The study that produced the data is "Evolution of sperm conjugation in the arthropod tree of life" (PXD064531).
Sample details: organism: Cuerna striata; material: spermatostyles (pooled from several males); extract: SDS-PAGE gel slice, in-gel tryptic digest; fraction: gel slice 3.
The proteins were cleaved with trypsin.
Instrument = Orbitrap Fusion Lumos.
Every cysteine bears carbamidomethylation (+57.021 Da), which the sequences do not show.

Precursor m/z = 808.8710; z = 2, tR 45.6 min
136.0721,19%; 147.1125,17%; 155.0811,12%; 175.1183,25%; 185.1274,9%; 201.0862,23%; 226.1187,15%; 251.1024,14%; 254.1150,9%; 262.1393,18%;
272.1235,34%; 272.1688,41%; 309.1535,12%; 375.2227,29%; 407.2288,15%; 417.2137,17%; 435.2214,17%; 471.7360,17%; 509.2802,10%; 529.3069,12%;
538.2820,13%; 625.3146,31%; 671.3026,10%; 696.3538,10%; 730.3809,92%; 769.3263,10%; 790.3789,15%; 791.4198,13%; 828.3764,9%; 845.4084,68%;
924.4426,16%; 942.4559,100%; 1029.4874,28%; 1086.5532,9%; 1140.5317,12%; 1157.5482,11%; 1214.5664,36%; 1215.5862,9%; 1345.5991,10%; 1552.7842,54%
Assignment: EAAMGQSPN[Deamidated]SNSAVPR [95%]
PTMs: deamidation on N9
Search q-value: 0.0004
Protein: Uncharacterized protein (g.23088, A0A1B6FCN3)
Position in protein: 176-191
Peak assignments: 175.1183 -> y1+, 201.0862 -> b2+, 254.1150 -> b3-H2O+, 272.1235 -> b3+, 272.1688 -> y2+, 471.7360 -> y9++, 529.3069 -> y5+, 730.3809 -> y7+, 828.3764 -> y8-NH3+, 845.4084 -> y8+, 924.4426 -> y9-H2O+, 942.4559 -> y9+, 1029.4874 -> y10+, 1140.5317 -> y11-NH3+, 1157.5482 -> y11+, 1214.5664 -> y12+, 1345.5991 -> y13+